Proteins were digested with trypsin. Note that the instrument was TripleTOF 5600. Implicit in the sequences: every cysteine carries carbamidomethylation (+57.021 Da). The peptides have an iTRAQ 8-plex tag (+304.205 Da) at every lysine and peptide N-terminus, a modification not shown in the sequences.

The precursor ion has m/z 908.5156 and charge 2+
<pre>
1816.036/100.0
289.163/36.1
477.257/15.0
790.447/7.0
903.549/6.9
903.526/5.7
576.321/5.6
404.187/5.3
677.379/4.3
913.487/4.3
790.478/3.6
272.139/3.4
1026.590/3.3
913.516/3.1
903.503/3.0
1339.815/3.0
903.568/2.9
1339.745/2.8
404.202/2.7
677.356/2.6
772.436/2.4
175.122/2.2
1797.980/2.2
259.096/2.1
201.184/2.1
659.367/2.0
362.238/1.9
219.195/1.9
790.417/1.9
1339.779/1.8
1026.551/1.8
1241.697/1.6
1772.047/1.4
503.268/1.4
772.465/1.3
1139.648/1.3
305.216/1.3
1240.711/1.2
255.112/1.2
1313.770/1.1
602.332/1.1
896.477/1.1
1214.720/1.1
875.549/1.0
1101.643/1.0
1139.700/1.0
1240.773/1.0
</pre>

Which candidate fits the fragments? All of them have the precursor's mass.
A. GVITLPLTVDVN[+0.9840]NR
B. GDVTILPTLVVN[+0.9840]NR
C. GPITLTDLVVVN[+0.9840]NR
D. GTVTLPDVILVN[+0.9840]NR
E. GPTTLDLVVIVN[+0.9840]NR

It is B, GDVTILPTLVVN[+0.9840]NR.

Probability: 99%
Peaks accounted for:
- 1816.04: p
- 289.16: y2
- 477.26: b2
- 790.45: b5
- 903.55: b6
- 576.32: b3
- 404.19: y3
- 677.38: b4
- 272.14: y2-17
- 1026.59: y9
- 913.52: y8
- 772.44: b5-18
- 175.12: y1
- 659.37: b4-18
- 362.24: b1
- 1339.78: y12
- 1240.71: y11
- 602.33: y5
- 896.48: y8-17
- 1214.72: b9
- 875.55: a6
- 1101.64: b8
- 1139.70: y10